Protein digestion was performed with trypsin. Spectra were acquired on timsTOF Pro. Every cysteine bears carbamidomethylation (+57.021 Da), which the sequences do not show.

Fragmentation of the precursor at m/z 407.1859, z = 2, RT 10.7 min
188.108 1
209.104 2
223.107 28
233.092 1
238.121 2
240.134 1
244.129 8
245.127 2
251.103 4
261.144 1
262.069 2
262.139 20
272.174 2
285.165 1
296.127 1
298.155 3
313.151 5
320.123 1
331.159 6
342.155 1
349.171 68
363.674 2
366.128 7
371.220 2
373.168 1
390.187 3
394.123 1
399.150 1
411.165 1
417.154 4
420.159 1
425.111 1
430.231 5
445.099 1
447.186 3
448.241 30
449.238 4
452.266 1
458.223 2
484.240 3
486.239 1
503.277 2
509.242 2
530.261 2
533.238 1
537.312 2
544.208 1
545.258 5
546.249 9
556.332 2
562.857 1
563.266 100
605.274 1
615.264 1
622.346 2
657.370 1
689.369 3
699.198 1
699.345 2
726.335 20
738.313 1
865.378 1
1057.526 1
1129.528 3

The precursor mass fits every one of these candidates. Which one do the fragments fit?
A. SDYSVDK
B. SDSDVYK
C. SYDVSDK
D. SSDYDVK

C, i.e. SYDVSDK.

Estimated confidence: very strong, 99%
Identified fragments: 223.107 a2, 233.092 b2-H2O, 244.129 y2-H2O, 251.103 b2, 262.139 y2, 331.159 y3-H2O, 349.171 y3, 363.674 y6++, 366.128 b3, 430.231 y4-H2O, 447.186 b4-H2O, 448.241 y4, 545.258 y5-H2O, 546.249 y5-NH3, 563.266 y5, 726.335 y6